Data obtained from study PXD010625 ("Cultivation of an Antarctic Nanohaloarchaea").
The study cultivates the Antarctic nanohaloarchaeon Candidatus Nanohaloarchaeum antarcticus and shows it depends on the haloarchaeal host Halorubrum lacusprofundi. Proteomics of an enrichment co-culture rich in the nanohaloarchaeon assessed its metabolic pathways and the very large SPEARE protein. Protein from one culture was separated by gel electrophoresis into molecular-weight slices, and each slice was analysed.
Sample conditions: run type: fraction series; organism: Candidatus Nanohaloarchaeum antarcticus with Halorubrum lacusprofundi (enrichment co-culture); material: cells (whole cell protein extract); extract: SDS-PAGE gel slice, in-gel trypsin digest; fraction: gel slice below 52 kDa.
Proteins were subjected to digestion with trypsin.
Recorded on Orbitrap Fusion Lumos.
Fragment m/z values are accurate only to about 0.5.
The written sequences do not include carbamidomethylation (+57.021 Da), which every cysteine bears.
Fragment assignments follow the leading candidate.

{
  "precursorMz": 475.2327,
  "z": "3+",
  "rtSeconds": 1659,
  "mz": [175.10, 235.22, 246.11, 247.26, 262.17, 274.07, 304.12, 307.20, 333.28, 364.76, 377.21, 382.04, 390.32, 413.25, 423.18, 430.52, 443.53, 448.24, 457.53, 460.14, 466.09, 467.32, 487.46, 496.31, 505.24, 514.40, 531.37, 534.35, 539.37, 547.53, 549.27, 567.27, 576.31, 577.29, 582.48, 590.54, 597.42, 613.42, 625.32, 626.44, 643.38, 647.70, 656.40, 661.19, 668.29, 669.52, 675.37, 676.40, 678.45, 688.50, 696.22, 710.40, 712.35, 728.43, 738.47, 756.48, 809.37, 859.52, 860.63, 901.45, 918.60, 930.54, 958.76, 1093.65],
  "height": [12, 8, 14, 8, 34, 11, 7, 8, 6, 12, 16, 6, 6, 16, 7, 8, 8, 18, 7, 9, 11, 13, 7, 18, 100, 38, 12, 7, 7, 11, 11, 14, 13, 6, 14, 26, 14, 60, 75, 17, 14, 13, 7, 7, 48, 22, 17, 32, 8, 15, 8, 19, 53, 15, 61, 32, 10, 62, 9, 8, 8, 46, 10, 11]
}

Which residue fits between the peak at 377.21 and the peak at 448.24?
The residue mass of alanine (A) is 71.04, which matches the gap of 71.03.

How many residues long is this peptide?
The peptide has 12 residues.

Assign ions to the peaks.
y1 at 175.10 | y2 at 262.17 | y3 at 377.21 | y4 at 448.24 | y5 at 505.24 | y6 at 668.29 | y10++ at 590.54 | y11++ at 647.70 | b4 at 514.40 | b5 at 643.38 | b6 at 756.48 | b7++ at 460.14 | b4-H2O at 496.31 | b7-H2O at 901.45 | b11++ or b5-H2O at 625.32

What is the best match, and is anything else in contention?
- EDIRELYGADSR (confidence 99%)

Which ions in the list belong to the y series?
y1, y2, y3, y4, y5, y6, y10 and y11.

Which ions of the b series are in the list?
b4, b5, b6 and b7.

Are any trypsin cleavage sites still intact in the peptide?
1, namely after R4.